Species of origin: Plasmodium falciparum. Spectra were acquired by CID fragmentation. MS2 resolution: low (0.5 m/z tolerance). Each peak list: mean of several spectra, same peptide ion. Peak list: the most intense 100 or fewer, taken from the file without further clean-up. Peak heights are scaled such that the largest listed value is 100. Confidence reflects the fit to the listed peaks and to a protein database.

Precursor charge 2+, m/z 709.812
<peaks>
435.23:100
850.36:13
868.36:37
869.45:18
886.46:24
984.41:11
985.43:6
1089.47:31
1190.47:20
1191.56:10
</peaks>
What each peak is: 435.23 -> y4 | 1089.47 -> y10 | 1190.47 -> y11 | 984.41 -> b9 | 886.46 -> b9-H3PO4 | 1191.56 -> y11 iso1
Putative peptide: NNTSSS(ph)ISISSNK [35%]; alternatively NNTSS(ph)SISISSNK [20%]; alternatively NNTSSSIS(ph)ISSNK [15%]; alternatively NNTS(ph)SSISISSNK [10%]